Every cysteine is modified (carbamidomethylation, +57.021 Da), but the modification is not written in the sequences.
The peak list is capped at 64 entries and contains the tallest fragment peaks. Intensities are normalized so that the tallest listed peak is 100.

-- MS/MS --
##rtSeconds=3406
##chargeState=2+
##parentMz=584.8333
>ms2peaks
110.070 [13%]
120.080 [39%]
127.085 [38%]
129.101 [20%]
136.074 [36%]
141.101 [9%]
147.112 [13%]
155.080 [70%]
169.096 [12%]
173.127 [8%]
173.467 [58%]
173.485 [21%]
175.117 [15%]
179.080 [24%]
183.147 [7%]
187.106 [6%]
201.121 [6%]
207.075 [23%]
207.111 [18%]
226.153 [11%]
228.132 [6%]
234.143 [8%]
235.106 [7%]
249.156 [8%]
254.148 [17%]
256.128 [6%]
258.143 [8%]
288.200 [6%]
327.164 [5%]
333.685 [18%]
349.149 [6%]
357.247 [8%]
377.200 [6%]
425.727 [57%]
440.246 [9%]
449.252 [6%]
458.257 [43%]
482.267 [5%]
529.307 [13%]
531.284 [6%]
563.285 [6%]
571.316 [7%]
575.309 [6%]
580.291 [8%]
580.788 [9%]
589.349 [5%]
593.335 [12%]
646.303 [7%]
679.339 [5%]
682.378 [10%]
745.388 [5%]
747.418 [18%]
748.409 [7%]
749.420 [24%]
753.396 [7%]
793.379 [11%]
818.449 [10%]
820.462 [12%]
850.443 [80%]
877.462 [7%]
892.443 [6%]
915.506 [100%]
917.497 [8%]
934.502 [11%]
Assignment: GPVPASALLESK
Probability: 99%
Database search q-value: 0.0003
Species: Labeo rohita
Measured neutral mass: 1167.652 Da
Order taken from the database: G1-P2, S6-A7, L8-E10
Matched peaks: 127.085 [a(2)]; 129.101 [y(1)-H2O]; 147.112 [y(1)]; 155.080 [b(2)]; 226.153 [a(3)]; 234.143 [y(2)]; 254.148 [b(3)]; 256.128 [internal-PAS]; 327.164 [internal-PASA]; 440.246 [internal-PASAL]; 449.252 [y(9)-H2O++]; 458.257 [y(9)++]; 589.349 [y(5)]; 747.418 [y(7)]; 818.449 [y(8)]; 915.506 [y(9)]; 917.497 [b(10)-H2O]

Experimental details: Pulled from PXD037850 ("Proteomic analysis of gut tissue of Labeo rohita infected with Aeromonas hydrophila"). The sample derives from Labeo rohita. Conditions of this sample: material: intestine tissue; treatment: vehicle (PBS injection); time: 48 hours post infection. The protease here was trypsin. Mass spectrometer: Orbitrap Fusion. Fragmentation method: HCD.